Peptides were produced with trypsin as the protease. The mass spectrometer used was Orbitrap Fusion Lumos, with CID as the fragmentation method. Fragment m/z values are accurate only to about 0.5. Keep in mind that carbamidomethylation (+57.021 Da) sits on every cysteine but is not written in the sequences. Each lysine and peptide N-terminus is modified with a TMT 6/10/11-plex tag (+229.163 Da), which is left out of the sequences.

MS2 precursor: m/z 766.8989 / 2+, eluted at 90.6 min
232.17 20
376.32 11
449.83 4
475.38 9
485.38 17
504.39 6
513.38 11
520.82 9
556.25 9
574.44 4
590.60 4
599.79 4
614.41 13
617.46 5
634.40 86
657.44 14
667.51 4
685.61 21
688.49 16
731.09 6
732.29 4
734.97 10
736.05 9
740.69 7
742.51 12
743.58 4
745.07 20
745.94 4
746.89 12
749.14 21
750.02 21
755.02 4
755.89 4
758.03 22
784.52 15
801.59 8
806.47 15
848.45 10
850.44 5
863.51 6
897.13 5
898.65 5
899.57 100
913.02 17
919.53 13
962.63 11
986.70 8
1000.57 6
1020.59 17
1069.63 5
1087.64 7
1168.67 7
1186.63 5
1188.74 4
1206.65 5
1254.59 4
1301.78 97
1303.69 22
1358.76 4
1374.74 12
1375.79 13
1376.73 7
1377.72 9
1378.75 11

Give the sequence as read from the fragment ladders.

From precursor m/z 766.8989 and charge 2+, the neutral mass comes to 1531.783 Da.

From the C-terminus, the y series, with water plus one proton (19.018) as its origin:
y2 232.17: +213.15 = a gap that may be G + R, or N + V (this step gives no order)
y? 634.40: +402.23 = a gap, not read here
y? 848.45: +214.05 = a gap that may be D + V, or L/I + T (this step gives no order)
y? 919.53: +71.08 = A
y? 1020.59: +101.06 = T
y? 1206.65: +186.06 = W
From: last y ion; to: whole peptide (MH+); difference: 326.14 = P with the terminal +229.16

b ladder, starting at 1.007 for a proton, read from the N-terminus:
b2 513.38: +512.37 = a gap that may be P + W, after taking off the terminal +229.16 (this step gives no order)
b3 614.41: +101.03 = T
b4 685.61: +71.20 = A
b5 784.52: +98.91 = V
b6 899.57: +115.05 = D
b7 1000.57: +101.00 = T
b8 1087.64: +87.07 = S
b9 1186.63: +98.99 = V
b10 1301.78: +115.15 = D
b11 1358.76: +56.98 = G
What remains between the final b ion and the whole peptide (MH+, less water)? 156.02 = R

Record: peptide PWTAVDTSVDGR, matched; mass 1531.783 Da, calculated.

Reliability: 99%
Assignments:
- 899.57: b6
- 1301.78: b10
- 634.40: y6
- 758.03: p-H2O^2
- 685.61: b4
- 232.17: y2
- 1020.59: y10
- 485.38: a2
- 784.52: b5
- 657.44: a4
- 614.41: b3
- 919.53: y9
- 513.38: b2
- 848.45: y8
- 1168.67: b9-H2O
- 1087.64: b8
- 1000.57: b7
- 1206.65: y11
- 1069.63: b8-H2O
- 617.46: y6-NH3
- 1186.63: b9
- 1358.76: b11
- 1188.74: y11-H2O
- 667.51: b4-H2O